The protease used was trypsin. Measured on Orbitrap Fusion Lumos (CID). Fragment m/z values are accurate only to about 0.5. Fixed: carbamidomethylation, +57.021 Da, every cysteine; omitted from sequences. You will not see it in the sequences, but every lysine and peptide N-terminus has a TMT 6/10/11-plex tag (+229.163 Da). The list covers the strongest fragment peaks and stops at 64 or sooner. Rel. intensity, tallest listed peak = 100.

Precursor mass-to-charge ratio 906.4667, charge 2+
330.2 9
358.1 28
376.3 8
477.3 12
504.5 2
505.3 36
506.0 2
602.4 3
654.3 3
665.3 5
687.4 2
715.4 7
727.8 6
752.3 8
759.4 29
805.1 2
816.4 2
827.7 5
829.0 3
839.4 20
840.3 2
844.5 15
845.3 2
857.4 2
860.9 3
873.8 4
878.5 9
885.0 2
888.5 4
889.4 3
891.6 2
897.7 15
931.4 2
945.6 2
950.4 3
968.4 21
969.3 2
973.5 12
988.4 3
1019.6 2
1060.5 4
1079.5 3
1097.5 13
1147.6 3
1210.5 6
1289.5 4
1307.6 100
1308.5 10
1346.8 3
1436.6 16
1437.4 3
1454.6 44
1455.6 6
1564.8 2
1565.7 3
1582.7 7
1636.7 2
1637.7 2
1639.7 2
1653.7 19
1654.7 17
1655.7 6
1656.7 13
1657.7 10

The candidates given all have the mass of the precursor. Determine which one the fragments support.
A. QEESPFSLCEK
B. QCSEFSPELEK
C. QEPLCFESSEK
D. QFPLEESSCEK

Answer: D (QFPLEESSCEK). Count the b and y ions that match: 9 for A, 10 for B, 8 for C and 20 for D.

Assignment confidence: 99%
Peak identities: 1307.6 = y9, 1454.6 = y10, 505.3 = y2 or b2, 358.1 = b1, 968.4 = y6, 839.4 = y5, 1436.6 = b10, 844.5 = b5, 897.7 = p-H2O++, 1097.5 = y7, 973.5 = b6, 477.3 = a2, 1308.5 = y9 13C, 330.2 = a1, 752.3 = y4, 376.3 = y1, 715.4 = b4, 727.8 = y10++, 1210.5 = y8, 1455.6 = y10 13C, 665.3 = y3, 1060.5 = b7, 654.3 = y9++, 950.4 = y6-H2O, 1147.6 = b8, 602.4 = b3, 1079.5 = y7-H2O, 1437.4 = b10 13C, 687.4 = a4, 840.3 = y5 13C, 816.4 = a5, 945.6 = a6, 845.3 = b5 13C, 969.3 = y6 13C